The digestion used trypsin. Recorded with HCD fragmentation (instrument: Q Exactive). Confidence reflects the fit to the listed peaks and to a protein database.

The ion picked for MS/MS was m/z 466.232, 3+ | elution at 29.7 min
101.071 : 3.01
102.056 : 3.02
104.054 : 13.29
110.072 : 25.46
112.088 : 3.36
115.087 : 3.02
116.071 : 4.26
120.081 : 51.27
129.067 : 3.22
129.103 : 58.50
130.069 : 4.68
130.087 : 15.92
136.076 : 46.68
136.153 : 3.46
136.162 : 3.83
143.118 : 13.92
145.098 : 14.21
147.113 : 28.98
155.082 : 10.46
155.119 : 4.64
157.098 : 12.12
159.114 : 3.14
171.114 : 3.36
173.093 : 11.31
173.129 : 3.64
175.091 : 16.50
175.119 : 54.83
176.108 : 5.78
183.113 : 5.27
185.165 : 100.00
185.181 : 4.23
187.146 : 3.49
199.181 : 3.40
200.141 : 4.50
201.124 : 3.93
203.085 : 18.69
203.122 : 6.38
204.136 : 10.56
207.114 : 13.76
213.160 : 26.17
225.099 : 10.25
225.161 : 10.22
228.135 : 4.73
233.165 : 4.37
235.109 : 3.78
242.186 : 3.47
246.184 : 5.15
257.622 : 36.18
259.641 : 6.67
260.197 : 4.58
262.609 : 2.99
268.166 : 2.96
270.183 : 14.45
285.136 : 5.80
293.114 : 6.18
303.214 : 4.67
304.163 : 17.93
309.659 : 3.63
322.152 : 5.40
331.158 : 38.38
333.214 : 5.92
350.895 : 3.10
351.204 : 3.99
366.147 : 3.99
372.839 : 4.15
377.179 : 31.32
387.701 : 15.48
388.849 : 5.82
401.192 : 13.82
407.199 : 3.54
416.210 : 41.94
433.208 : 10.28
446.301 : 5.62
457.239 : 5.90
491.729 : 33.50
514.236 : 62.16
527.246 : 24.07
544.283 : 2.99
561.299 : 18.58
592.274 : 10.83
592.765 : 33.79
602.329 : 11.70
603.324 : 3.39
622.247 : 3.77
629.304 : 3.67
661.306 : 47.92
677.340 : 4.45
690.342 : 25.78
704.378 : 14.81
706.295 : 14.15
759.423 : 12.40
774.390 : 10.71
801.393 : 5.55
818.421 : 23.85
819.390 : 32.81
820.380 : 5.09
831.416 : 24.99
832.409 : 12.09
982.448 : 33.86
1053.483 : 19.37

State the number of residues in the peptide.
11 residues long.

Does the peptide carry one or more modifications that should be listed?
Modifications to report: none.

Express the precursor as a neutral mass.
Result 1395.674 Da; calc: (m/z − 1.00728) × 3.

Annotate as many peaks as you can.
175.12 is y1 +R, 304.16 is y2 +E, 433.21 is y3 +E, 561.30 is y4 +K, 690.34 is y5 +E, 819.39 is y6 +E, 982.45 is y7 +Y, 491.73 is y7++, 1053.48 is y8 +A, 527.25 is y8++, 592.77 is y9++ +M, 213.16 is b2 +LV, 401.19 is y6-H2O++, 185.17 is a2, 366.15 is int MAY, 102.06 is E immonium, 104.05 is M immonium, 112.09 is R-NH3 immonium, 136.08 is Y immonium

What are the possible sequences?
LVMAYEEKEER
Assignment confidence: firm
Also possible: n/a
Looks chimeric with: VGLFHSDR, charge 2, m/z 465.74; its peaks: 157.10 is b2, 270.18 is b3, 377.18 is y3, 514.24 is y4, 661.31 is y5, 774.39 is y6, 831.42 is y7